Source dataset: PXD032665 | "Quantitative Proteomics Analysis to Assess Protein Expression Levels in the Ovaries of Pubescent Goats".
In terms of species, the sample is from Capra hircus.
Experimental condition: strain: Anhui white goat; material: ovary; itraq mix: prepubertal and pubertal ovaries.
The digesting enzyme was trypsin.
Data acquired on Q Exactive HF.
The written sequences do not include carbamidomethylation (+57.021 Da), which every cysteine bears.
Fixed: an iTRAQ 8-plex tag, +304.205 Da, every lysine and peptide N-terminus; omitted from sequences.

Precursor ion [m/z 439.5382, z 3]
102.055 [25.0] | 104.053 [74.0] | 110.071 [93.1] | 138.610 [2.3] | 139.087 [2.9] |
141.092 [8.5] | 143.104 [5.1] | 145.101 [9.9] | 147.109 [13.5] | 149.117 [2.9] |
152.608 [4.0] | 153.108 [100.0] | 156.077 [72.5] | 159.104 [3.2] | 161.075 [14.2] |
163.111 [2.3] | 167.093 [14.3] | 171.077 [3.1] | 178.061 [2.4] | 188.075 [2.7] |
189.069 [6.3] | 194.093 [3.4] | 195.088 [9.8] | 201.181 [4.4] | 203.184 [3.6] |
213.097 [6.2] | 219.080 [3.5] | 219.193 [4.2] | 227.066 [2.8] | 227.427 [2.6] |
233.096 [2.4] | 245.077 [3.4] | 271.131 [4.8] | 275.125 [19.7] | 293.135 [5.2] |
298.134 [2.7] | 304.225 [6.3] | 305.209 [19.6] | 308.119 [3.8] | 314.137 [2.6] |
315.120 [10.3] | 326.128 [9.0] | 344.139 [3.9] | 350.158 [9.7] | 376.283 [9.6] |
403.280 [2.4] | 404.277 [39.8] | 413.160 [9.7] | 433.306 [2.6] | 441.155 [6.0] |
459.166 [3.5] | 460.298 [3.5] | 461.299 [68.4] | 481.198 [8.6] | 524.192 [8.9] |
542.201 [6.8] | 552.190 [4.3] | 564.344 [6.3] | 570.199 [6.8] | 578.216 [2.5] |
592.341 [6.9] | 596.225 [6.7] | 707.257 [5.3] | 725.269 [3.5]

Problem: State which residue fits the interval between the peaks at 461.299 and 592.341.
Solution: Gap 131.042: methionine (M), residue mass 131.040.

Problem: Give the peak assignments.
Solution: 102.055 (imm E) | 104.053 (imm M) | 110.071 (imm H) | 156.077 (y1) | 161.075 (int(GM-CO)) | 167.093 (int(GH-CO)) | 189.069 (int(GM)) | 195.088 (int(GH)) | 227.066 (int(ED-H2O)) | 245.077 (int(ED)) | 275.125 (y2-H2O) | 293.135 (y2) | 326.128 (int(MGH)) | 350.158 (y3) | 376.283 (a1) | 404.277 (b1) | 433.306 (a2) | 441.155 (int(DMGH)) | 461.299 (b2) | 481.198 (y4) | 564.344 (a3) | 578.216 (y5-H2O) | 592.341 (b3) | 596.225 (y5) | 707.257 (y6-H2O) | 725.269 (y6)

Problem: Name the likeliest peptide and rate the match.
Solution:
  VGMEDMGHH (0.99)

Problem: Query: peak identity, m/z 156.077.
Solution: The signal at m/z 156.077 corresponds to y1, namely the last residue (H), charge 1+.

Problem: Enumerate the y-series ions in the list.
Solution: y1, y2, y3, y4, y5 and y6.

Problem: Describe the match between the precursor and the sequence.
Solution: The error is -2.1 ppm relative to the theoretical m/z of 439.5391.

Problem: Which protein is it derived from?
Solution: SMB domain-containing protein (A0A8C2NLU3), residues 719 to 727; number of other genes with the same peptide: 3.